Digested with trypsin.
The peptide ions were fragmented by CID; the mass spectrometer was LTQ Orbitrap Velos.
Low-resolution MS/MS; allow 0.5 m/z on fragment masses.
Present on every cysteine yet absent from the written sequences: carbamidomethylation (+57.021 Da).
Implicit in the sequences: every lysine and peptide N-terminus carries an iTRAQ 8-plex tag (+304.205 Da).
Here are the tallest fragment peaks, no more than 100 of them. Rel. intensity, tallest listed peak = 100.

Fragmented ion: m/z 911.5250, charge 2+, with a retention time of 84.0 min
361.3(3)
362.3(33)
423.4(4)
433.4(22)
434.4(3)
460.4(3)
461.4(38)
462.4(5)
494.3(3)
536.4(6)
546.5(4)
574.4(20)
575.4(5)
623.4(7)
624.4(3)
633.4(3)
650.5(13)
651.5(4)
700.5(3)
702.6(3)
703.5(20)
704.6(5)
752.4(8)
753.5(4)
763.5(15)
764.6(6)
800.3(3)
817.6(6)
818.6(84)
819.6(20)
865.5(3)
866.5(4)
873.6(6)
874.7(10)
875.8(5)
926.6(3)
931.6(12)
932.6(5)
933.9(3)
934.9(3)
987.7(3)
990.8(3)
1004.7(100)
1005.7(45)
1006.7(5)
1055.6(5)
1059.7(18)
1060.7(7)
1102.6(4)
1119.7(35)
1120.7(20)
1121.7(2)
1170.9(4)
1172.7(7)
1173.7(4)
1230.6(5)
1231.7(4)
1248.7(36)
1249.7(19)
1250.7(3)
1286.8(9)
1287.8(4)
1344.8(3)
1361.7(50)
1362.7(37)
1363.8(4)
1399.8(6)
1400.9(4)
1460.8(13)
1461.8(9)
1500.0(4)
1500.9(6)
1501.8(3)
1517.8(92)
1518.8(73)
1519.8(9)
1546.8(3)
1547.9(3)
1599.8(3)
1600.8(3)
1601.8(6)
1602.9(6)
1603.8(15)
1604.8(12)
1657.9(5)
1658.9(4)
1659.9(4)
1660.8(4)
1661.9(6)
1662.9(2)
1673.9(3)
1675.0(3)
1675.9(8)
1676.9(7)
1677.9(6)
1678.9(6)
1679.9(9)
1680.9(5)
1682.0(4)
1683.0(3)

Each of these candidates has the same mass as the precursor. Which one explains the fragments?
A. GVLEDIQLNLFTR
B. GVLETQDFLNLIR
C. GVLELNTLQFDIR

The peptide is GVLEDIQLNLFTR (A). In terms of matched b and y ions, the counts are 21 for A, 10 for B and 10 for C.

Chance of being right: 99%
Ion assignments: 362.3 [b1], 423.4 [y3], 433.4 [a2], 461.4 [b2], 462.4 [b2 isotope], 536.4 [y4], 546.5 [a3], 574.4 [b3], 575.4 [b3 isotope], 633.4 [y5-NH3], 650.5 [y5], 651.5 [y5 isotope], 703.5 [b4], 704.6 [b4 isotope], 763.5 [y6], 764.6 [y6 isotope], 818.6 [b5], 819.6 [b5 isotope], 873.6 [y7-H2O], 931.6 [b6], 932.6 [b6 isotope], 1004.7 [y8], 1005.7 [y8 isotope], 1059.7 [b7], 1060.7 [b7 isotope], 1102.6 [y9-NH3], 1119.7 [y9], 1120.7 [y9 isotope], 1172.7 [b8], 1173.7 [b8 isotope], 1230.6 [y10-H2O], 1248.7 [y10], 1249.7 [y10 isotope], 1286.8 [b9], 1287.8 [b9 isotope], 1344.8 [y11-NH3], 1361.7 [y11], 1362.7 [y11 isotope], 1460.8 [y12], 1461.8 [y12 isotope]